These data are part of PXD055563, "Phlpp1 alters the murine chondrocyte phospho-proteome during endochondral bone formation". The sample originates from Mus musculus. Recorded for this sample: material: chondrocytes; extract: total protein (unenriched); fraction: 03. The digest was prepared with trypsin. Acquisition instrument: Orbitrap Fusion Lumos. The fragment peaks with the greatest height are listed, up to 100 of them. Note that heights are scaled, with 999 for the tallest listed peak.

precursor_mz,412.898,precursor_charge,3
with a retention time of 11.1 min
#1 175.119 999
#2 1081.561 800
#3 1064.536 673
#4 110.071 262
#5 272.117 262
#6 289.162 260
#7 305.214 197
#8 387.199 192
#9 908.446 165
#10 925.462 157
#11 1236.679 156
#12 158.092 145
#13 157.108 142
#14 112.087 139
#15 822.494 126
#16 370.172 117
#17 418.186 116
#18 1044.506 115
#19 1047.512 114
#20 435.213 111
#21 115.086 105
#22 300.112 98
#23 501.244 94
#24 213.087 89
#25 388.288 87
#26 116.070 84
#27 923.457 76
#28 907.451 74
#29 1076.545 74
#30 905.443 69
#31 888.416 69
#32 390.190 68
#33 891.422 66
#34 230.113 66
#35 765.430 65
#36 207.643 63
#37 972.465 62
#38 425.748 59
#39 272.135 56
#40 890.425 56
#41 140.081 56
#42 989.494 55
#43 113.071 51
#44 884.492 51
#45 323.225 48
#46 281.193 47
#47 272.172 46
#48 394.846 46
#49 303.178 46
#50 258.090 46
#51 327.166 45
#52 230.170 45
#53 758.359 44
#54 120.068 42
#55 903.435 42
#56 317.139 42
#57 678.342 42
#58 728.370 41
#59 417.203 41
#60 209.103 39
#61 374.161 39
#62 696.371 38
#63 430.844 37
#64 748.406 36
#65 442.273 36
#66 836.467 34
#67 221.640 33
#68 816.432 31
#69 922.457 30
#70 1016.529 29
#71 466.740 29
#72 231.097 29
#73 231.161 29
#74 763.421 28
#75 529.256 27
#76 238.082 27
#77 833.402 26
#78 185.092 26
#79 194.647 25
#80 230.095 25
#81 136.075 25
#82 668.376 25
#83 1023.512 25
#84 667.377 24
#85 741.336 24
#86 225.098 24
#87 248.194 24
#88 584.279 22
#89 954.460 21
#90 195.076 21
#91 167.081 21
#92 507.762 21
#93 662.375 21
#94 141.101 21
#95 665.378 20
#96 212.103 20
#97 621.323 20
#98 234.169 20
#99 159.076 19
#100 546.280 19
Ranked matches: {"RC(+57.02)TK(+304.21)PDR": "70%"}
Measured neutral mass: 1235.672 Da
Peak identities:
y1: 175.12
whole tag: 305.21
y3: 387.20
precursor: 1236.68
y1-NH3: 158.09
y1-H2O: 157.11
immonium R-NH3: 112.09
y3-NH3: 370.17
b3: 418.19
b2-NH3: 300.11
a3: 390.19
b4++: 425.75
y2-H2O: 272.14
b2: 317.14
b2++: 159.08